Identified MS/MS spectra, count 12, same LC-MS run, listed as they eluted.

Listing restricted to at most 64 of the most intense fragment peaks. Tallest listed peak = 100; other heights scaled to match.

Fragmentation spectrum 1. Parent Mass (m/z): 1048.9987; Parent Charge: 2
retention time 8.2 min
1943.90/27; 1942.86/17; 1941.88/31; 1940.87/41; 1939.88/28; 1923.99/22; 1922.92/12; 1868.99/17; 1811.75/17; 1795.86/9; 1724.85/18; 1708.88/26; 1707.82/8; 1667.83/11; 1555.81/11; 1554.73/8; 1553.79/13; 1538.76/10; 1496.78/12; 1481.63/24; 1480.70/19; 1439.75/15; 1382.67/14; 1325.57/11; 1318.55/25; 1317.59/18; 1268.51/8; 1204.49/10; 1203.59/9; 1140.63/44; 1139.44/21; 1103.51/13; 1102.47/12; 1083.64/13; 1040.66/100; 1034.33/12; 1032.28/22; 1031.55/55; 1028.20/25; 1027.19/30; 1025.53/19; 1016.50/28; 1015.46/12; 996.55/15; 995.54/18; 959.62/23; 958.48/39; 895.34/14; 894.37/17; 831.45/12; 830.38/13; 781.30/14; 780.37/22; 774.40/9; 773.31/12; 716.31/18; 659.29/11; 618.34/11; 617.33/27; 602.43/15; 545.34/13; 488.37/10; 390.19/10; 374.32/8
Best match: (tmt)-GSGGGGGGGGQGSTNYGK(ac)SQR (prob. 99%)
Calculated monoisotopic mass: 2095.9834 Da; Share of listed intensity explained: 32%
Matched peaks:
390.19: y3
617.33: y5
780.37: y6
894.37: y7
995.54: y8
1139.44: y10
374.32: b2
488.37: b4
545.34: b5
602.43: b6
659.29: b7
716.31: b8
773.31: b9
830.38: b10
958.48: b11
1015.46: b12
1102.47: b13
1203.59: b14
1317.59: b15
1480.70: b16
1707.82: b18
1922.92: b20
618.34: y5 13C
781.30: y6 13C
959.62: b11 13C

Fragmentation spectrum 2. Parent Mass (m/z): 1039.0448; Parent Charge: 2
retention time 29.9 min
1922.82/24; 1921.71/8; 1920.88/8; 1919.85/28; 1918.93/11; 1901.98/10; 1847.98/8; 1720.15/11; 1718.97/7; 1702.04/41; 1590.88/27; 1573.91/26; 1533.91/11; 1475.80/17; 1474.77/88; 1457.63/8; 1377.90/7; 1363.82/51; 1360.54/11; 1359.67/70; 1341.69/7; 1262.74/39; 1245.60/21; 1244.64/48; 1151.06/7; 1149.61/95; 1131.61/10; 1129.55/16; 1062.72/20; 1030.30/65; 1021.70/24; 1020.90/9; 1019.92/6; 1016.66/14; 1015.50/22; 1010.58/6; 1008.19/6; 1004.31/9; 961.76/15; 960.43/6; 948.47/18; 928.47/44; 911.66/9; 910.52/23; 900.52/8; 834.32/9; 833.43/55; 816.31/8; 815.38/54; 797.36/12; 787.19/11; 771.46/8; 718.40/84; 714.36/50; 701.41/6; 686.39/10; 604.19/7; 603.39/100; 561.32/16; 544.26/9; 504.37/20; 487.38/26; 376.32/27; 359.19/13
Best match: (tmt)-EQGK(ac)TISNDDDVQK(tmt) (prob. 99%)
Calculated monoisotopic mass: 2076.0741 Da; Share of listed intensity explained: 84%
Matched peaks:
376.32: y1
504.37: y2
603.39: y3
718.40: y4
833.43: y5
948.47: y6
1062.72: y7
1149.61: y8
1262.74: y9
1363.82: y10
1533.91: y11
1590.88: y12
1718.97: y13
359.19: b1
487.38: b2
544.26: b3
714.36: b4
815.38: b5
928.47: b6
1015.50: b7
1129.55: b8
1244.64: b9
1359.67: b10
1474.77: b11
1702.04: b13
701.41: y4-NH3
1131.61: y8-H2O
797.36: b5-H2O
910.52: b6-H2O
1341.69: b10-H2O
1457.63: b11-NH3
686.39: a4
900.52: a6
1573.91: b12 or y12-NH3
1030.30: precursor-H2O++
604.19: y3 13C
816.31: b5 13C
834.32: y5 13C
1016.66: b7 13C
1245.60: b9 13C
1360.54: b10 13C
1475.80: b11 13C

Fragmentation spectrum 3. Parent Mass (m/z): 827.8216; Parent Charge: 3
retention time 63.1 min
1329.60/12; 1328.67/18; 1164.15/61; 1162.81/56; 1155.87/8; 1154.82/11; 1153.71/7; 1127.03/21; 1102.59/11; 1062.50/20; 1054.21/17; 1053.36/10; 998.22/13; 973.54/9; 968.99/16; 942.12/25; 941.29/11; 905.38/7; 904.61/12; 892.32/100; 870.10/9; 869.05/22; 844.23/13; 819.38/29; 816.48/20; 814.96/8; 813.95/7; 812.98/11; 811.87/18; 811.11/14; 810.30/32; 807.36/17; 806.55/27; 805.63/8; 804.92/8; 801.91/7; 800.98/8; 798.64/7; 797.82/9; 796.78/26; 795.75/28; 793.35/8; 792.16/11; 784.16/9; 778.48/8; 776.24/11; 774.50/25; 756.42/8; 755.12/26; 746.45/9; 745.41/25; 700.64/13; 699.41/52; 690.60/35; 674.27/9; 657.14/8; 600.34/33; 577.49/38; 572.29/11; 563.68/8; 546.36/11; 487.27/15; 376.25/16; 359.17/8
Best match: (tmt)-EQIVPK(tmt)PEEEVAQK(ac)K(tmt) (prob. 99%)
Calculated monoisotopic mass: 2480.4459 Da; Share of listed intensity explained: 46%
Matched peaks:
376.25: y1
546.36: y2
745.41: y4
973.54: y6
1102.59: y7
1328.67: y9
892.32: y11++
998.22: y13++
359.17: b1
487.27: b2
600.34: b3
699.41: b4
1153.71: b6
577.49: b6++
690.60: b8++
755.12: b9++
819.38: b10++
869.05: b11++
904.61: b12++
968.99: b13++
778.48: b5-H2O
572.29: a3
746.45: y4 13C
1329.60: y9 13C

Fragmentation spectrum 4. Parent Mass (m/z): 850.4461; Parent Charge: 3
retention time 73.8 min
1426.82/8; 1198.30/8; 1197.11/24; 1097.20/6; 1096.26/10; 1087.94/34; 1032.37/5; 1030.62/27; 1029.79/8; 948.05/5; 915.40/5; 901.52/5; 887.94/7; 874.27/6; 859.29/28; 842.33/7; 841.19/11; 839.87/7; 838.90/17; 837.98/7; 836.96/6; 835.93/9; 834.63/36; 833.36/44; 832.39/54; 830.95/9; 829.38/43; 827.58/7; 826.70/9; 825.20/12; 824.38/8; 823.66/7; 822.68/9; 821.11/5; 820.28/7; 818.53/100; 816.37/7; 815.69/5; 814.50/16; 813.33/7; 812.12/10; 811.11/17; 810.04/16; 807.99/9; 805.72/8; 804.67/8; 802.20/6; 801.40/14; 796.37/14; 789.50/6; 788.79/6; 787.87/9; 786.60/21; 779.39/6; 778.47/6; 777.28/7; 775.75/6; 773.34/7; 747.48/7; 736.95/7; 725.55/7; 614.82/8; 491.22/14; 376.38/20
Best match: (tmt)-EGAGSSALK(ac)RPFEDGLGDDK(tmt) (prob. 90%)
Calculated monoisotopic mass: 2548.3175 Da; Share of listed intensity explained: 18%
Matched peaks:
376.38: y1
491.22: y2
824.38: y12++
1096.26: y19++
789.50: b7
614.82: b10++
736.95: b12++
801.40: b13++
859.29: b14++
1087.94: b19++
816.37: y6-NH3

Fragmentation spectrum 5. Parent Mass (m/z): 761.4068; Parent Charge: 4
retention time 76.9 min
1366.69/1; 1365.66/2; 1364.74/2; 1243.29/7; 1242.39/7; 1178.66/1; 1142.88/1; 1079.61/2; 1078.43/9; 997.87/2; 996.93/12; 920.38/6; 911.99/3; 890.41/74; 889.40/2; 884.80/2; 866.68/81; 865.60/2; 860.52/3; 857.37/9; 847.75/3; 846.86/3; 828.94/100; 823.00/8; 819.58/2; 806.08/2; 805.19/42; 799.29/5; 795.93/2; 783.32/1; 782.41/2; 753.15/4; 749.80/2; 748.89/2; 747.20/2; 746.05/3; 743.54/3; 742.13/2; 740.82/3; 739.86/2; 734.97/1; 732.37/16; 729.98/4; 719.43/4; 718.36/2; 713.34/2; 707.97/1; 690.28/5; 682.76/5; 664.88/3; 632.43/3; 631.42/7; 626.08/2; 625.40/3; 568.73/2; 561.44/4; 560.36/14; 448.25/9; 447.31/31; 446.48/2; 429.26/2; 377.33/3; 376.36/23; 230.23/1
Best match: (tmt)-HHAAYVNNLNVTEEK(ac)YQEALAK(tmt) (prob. 99%)
Calculated monoisotopic mass: 3041.5976 Da; Share of listed intensity explained: 34%
Matched peaks:
376.36: y1
447.31: y2
560.36: y3
631.42: y4
568.73: b8++
625.40: b9++
732.37: b11++
846.86: b13++
996.93: b15++
1078.43: b16++
805.19: b18+++
1242.39: b19++
429.26: y2-H2O
743.54: y5-NH3
377.33: y1 13C
448.25: y2 13C
561.44: y3 13C
632.43: y4 13C

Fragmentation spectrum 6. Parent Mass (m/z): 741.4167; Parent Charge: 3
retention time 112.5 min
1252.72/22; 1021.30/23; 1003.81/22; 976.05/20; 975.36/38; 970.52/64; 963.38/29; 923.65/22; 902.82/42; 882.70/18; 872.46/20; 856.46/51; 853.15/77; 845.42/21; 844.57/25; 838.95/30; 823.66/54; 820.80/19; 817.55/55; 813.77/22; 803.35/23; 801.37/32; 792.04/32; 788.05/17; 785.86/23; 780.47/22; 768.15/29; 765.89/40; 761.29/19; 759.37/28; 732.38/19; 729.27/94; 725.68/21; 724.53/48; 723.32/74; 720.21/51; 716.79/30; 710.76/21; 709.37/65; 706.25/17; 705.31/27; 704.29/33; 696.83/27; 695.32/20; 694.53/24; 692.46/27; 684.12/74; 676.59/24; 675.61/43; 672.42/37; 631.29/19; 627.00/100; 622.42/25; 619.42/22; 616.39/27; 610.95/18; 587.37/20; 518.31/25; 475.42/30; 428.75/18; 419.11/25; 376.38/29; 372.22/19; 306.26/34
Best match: (tmt)-EANQAINPK(ac)LLQLVEDR (prob. 99%)
Calculated monoisotopic mass: 2221.2269 Da; Share of listed intensity explained: 30%
Matched peaks:
419.11: y3
518.31: y4
631.29: y5
759.37: y6
872.46: y7
1252.72: y10
627.00: y10++
684.12: y11++
672.42: b4
856.46: b6
970.52: b7
619.42: b9++
732.38: b11++
853.15: b13++
902.82: b14++
923.65: y16-H2O++

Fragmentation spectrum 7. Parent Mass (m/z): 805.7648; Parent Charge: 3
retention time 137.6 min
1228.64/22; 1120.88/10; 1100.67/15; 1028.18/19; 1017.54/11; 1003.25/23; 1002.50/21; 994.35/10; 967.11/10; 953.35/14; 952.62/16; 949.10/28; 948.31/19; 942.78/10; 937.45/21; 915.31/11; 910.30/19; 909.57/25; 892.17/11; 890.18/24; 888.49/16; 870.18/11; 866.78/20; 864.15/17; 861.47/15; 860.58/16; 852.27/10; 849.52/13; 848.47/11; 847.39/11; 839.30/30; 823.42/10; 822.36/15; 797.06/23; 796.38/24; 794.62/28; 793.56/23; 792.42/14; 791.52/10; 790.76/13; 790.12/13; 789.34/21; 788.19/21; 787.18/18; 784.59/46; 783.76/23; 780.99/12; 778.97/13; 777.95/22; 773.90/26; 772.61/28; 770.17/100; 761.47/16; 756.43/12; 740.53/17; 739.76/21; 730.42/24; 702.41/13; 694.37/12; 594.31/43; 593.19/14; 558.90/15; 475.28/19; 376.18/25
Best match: (tmt)-VFLLGEEVAQYDGAYK(ac)VSR (prob. 90%)
Calculated monoisotopic mass: 2414.2685 Da; Share of listed intensity explained: 16%
Matched peaks:
694.37: y5
822.36: y7
937.45: y8
1100.67: y9
1228.64: y10
702.41: b4
888.49: b6
1017.54: b7
594.31: b9++
1028.18: b16++
823.42: y7 13C

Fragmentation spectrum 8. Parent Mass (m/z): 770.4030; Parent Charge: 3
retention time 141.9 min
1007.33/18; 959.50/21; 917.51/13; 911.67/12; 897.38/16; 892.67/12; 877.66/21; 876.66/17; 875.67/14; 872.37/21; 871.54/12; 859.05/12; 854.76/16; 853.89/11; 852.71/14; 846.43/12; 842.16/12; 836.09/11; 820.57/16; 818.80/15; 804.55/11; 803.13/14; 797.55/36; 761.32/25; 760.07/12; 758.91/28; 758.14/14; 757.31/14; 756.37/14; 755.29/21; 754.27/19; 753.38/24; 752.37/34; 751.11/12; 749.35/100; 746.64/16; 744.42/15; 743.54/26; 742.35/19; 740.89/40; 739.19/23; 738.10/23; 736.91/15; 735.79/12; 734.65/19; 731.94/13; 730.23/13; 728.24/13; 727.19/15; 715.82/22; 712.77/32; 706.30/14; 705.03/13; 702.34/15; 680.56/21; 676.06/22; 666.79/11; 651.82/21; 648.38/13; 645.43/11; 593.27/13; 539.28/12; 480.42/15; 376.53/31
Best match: (tmt)-AFVGNQLPFVGFTYYSNR (prob. 90%)
Calculated monoisotopic mass: 2308.1843 Da; Share of listed intensity explained: 13%
Matched peaks:
539.28: y4
702.34: y5
1007.33: y8
676.06: y11++
846.43: b6
959.50: b7
651.82: b10++
680.56: b11++
804.55: b13++

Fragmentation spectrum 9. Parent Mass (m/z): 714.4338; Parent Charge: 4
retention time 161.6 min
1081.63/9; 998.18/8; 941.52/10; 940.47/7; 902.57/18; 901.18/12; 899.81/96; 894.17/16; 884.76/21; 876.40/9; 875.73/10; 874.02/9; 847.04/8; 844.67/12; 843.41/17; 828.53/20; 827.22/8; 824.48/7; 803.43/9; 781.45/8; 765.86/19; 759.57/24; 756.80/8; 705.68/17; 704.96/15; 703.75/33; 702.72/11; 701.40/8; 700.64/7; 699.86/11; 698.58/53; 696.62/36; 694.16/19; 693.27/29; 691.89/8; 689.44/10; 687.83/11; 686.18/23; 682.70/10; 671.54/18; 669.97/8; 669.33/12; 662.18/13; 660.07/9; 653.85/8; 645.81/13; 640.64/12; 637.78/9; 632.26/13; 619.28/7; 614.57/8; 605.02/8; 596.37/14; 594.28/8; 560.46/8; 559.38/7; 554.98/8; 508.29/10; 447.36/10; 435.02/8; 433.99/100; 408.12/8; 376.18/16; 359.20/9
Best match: (tmt)-STITSREIQTAVRLLLPGELAK(tmt) (prob. 98%)
Calculated monoisotopic mass: 2853.7057 Da; Share of listed intensity explained: 14%
Matched peaks:
376.18: y1
447.36: y2
560.46: y3
689.44: y4
843.41: y6
669.97: y10++
847.04: y21+++
632.26: b4
559.38: b8++
703.75: b17+++
359.20: y1-NH3

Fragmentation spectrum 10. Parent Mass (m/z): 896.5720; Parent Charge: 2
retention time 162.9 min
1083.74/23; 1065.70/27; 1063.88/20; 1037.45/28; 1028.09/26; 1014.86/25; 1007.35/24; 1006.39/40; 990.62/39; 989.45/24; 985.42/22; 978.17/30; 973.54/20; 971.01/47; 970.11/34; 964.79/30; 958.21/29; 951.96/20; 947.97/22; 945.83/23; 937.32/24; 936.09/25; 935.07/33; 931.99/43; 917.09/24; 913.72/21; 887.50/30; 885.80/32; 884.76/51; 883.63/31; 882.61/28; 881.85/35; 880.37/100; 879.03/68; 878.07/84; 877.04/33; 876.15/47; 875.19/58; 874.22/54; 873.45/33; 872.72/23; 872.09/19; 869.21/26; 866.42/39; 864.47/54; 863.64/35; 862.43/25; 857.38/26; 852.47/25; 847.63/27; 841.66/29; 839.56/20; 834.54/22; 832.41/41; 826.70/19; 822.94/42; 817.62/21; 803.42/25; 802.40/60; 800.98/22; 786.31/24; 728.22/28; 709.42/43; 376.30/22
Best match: (tmt)-TLQTIALLGYLK(tmt) (prob. 90%)
Calculated monoisotopic mass: 1791.1276 Da; Share of listed intensity explained: 6%
Matched peaks:
376.30: y1
709.42: y4
1083.74: b8
887.50: precursor-H2O++

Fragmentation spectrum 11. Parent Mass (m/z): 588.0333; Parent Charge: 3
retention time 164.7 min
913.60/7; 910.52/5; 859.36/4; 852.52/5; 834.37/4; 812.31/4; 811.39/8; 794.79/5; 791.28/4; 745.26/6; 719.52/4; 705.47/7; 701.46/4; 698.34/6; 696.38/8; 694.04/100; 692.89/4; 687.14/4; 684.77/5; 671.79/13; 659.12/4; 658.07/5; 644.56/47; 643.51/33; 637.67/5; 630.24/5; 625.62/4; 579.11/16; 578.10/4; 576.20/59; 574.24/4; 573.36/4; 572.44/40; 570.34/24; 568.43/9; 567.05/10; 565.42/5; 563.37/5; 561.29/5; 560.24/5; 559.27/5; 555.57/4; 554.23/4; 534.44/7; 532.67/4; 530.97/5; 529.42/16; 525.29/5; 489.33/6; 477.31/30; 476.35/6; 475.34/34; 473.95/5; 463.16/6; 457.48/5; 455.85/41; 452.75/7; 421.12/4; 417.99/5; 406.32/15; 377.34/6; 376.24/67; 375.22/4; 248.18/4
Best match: (tmt)-GAVGALLVFDLTK(tmt) (prob. 99%)
Calculated monoisotopic mass: 1761.0806 Da; Share of listed intensity explained: 49%
Matched peaks:
376.24: y1
477.31: y2
705.47: y4
852.52: y5
698.34: b6
811.39: b7
406.32: b7++
910.52: b8
455.85: b8++
529.42: b9++
643.51: b11++
694.04: b12++
644.56: y10-H2O++
377.34: y1 13C
812.31: b7 13C

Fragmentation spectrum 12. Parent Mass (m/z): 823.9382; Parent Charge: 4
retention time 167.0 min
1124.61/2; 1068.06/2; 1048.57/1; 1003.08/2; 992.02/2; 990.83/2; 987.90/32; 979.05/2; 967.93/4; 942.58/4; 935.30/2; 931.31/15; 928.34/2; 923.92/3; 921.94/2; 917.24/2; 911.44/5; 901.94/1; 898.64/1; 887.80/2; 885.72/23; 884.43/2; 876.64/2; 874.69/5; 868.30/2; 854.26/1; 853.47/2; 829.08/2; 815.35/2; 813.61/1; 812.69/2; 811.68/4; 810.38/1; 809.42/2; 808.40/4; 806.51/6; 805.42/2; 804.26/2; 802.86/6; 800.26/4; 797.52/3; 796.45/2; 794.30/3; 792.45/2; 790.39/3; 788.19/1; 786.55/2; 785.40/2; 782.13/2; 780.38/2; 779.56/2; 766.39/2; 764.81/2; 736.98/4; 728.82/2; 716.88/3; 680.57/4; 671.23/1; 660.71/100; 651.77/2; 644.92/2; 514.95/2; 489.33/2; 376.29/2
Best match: (tmt)-DGNASGTTLLEALDC(cam)ILPPTRPTDK(ac)PLR (prob. 90%)
Calculated monoisotopic mass: 3291.7336 Da; Share of listed intensity explained: 48%
Matched peaks:
660.71: y11++
716.88: y12++
1003.08: y17++
931.31: b16++
987.90: b17++

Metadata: The sample derives from Homo sapiens. The sample: material: cells; health: high grade serous ovarian cancer; extract: acetyl-lysine peptide enrichment (acetylome); multiplexed conditions: cell line pairs (platinum-sensitive and resistant), carboplatin 8 h, 24 h or vehicle, plus bridge channel. Peptides were generated by digestion with trypsin. Fragmentation was carried out by CID, with Orbitrap Fusion as the instrument. Fragments were measured at unit resolution, so match them within 0.5 m/z.